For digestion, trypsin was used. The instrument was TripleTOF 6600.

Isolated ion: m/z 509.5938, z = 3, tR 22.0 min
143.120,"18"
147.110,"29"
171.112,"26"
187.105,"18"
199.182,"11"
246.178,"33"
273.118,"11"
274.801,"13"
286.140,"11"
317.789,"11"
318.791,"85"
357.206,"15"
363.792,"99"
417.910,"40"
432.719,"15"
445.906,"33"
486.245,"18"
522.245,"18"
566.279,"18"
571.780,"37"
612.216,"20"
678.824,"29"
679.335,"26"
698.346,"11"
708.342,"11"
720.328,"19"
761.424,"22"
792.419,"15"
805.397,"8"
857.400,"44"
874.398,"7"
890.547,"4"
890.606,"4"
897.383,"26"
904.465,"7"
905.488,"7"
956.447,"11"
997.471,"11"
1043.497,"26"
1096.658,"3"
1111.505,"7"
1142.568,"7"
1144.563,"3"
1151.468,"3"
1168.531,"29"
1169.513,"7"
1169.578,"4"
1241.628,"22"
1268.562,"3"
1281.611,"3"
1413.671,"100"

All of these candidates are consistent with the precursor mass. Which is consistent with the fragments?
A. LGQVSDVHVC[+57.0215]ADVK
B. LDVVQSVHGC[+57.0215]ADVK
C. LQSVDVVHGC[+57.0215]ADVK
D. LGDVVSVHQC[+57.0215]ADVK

D: LGDVVSVHQC[+57.0215]ADVK. Matched b and y ions stand at 6 for A, 4 for B, 4 for C and 15 for D.

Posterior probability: 99%
Labelled peaks: 143.120 [a2+]; 147.110 [y1+]; 171.112 [b2+]; 187.105 [VS internal]; 246.178 [y2+]; 286.140 [b3+]; 522.245 [y9++]; 571.780 [y10++]; 678.824 [y12++]; 698.346 [y13-H2O++]; 720.328 [y6+]; 857.400 [y7+]; 956.447 [y8+]; 1043.497 [y9+]; 1142.568 [y10+]; 1241.628 [y11+]; 1281.611 [b12+]; 1413.671 [y13+]